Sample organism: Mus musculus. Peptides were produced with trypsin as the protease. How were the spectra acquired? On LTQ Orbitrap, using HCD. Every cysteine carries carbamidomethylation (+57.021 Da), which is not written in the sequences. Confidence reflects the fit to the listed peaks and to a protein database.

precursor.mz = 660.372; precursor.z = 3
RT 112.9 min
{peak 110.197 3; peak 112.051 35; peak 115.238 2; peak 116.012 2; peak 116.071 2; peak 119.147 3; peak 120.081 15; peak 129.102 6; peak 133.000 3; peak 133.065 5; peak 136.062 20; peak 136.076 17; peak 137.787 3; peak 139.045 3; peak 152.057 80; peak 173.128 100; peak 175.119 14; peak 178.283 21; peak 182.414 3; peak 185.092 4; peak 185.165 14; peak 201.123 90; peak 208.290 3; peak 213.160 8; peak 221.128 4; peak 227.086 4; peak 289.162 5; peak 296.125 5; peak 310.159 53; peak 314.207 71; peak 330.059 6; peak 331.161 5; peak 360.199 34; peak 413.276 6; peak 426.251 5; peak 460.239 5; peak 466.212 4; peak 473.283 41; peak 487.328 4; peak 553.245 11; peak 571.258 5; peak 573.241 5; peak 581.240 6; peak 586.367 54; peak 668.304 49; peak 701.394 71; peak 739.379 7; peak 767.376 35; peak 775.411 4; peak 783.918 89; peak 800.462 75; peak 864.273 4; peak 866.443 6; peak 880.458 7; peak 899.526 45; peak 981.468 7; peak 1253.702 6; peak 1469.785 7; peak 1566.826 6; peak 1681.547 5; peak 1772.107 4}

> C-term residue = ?
Arginine, R.

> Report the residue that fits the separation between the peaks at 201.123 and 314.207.
Measured gap 113.084 versus residue mass 113.084: a match to leucine or isoleucine (L/I).

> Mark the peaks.
175.119 = y1; 289.162 = y2; 360.199 = y3; 473.283 = y4; 586.367 = y5; 701.394 = y6; 800.462 = y7; 899.526 = y8; 1253.702 = y9; 1469.785 = y11; 1566.826 = y12; 783.918 = y12^2; 201.123 = b2; 314.207 = b3; 413.276 = b4; 775.411 = y12-NH3^2; 173.128 = a2; 185.092 = int(PS); 185.165 = int(VI-CO); 213.160 = int(VI); 553.245 = int(SEK[Biotin]-H2O); 571.258 = int(SEK[Biotin]); 668.304 = int(PSEK[Biotin]); 767.376 = int(PSEK[Biotin]V); 866.443 = int(PSEK[Biotin]VV)

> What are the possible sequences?
TVIVPSEK[Biotin]VVDLLANR
P(correct): 0.90
Other candidates: none in contention

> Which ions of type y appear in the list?
y1, y2, y3, y4, y5, y6, y7, y8, y9, y11 and y12.

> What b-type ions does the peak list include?
b2, b3 and b4.

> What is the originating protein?
Rho GTPase-activating protein 21 (Arhgap21, Q6DFV3), residues 269 to 284.